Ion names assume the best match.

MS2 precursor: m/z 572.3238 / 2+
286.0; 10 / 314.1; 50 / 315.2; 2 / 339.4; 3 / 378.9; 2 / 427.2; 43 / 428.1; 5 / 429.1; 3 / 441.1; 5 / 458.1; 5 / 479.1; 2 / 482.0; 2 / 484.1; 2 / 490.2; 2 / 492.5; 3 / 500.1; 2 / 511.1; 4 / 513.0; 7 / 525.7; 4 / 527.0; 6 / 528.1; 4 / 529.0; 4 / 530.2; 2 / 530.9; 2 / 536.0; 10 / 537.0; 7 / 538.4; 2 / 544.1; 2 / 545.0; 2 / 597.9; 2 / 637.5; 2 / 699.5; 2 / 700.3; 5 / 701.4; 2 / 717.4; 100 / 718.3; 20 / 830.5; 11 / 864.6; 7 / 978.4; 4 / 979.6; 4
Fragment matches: 717.4: y6 | 830.5: y7 +I | 314.1: b3 +[+42.0106]-GDV | 427.2: b4 +I | 864.6: b8 | 978.4: b9 +N | 700.3: y6-NH3 | 286.0: a3 | 428.1: b4 13C | 701.4: y6-NH3 13C | 718.3: y6 13C
Top candidate: [+42.0106]-GDVIPLKVNF [secure]
Calculated monoisotopic mass: 1142.6336 Da
Error: -0.4 ppm
Matched intensity: 72%
From protein: Pre-mRNA-splicing factor cwf3 (cwf3, Q9P7R9)
Location: 2-11
Taxon: Schizosaccharomyces pombe
Precursor neutral mass: 1142.633 Da

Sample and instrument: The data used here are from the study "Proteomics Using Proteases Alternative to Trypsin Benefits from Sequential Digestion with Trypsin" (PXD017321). The sample was taken from Schizosaccharomyces pombe OY26. Cells lysed in RIPA with protease inhibitors, short in-gel run on 4-12% Bis-Tris gel, reduction/alkylation, in-gel digestion (AspN or GluC, 16 h), C18 StageTip desalting; nanoLC C18 110 min gradient, Orbitrap Elite, top-20 CID in ion trap. Sample details: strain: oy26; material: whole cell lysate; extract: in-gel digest with AspN. The protease here was Asp-N. Acquisition details: instrument LTQ Orbitrap Elite, fragmentation CID. MS2 resolution: low (0.5 m/z tolerance).